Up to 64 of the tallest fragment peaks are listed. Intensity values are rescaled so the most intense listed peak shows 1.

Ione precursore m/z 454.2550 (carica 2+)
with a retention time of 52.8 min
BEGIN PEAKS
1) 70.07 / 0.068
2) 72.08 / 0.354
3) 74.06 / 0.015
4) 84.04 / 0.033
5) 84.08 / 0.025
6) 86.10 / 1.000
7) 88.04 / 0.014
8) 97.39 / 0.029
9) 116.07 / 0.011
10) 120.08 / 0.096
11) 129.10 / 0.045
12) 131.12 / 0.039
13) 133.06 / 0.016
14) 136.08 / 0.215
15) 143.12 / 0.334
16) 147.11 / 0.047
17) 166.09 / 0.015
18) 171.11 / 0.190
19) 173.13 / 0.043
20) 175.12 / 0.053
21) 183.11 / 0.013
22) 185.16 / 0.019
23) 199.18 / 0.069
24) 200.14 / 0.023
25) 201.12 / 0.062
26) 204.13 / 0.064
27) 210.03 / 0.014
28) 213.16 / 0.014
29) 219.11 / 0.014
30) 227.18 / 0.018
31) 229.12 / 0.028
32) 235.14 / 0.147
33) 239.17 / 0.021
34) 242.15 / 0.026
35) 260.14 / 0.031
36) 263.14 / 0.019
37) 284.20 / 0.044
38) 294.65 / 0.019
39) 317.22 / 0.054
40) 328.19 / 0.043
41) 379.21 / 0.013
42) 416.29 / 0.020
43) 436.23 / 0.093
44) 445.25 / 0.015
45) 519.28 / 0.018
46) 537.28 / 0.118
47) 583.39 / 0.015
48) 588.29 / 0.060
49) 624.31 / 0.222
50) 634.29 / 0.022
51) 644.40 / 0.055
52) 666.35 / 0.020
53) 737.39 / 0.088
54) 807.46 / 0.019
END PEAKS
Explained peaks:
175.12: y1
379.21: y3
436.23: y4
537.28: y5
624.31: y6
737.39: y7
171.11: b2
284.20: b3
260.14: y5-H2O^2
143.12: a2
445.25: precursor-H2O^2
173.13: internal LS-CO
183.11: internal LS-H2O
199.18: internal LL-CO
201.12: internal LS
227.18: internal LL
74.06: imm. T
86.10: imm. L/I
120.08: imm. F
First choice: GLLSTGFGR 0.99
Mods: none | Formula: C40H66N12O12 | Theoretical neutral mass: 906.4923 Da | Precursor error: +3.4 ppm | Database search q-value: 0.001 | From protein: FAD-binding PCMH-type domain-containing protein (PLOB_00049257, A0ABN8PWR9) | Observed mass: 906.495 Da
Likely co-fragmented peptide: VYDLVLGK, charge 2, m/z 453.77; its peaks: y1 147.11, y2 204.13, b2 263.14, y3 317.22, y4 416.29, y6 644.40, y7 807.46

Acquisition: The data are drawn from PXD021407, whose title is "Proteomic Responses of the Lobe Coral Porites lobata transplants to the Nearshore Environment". The sample under study is from Porites lobata. Reciprocal transplant experiment with lobe coral colonies from a polluted nearshore site and a less polluted offshore site, testing whether the populations are locally adapted. Fragments of three colonies per population were back- or cross-transplanted for 30 days (4 origin-by-site treatments) and the coral host proteome was compared. The peptides result from digestion with trypsin. Acquired on Q Exactive with HCD.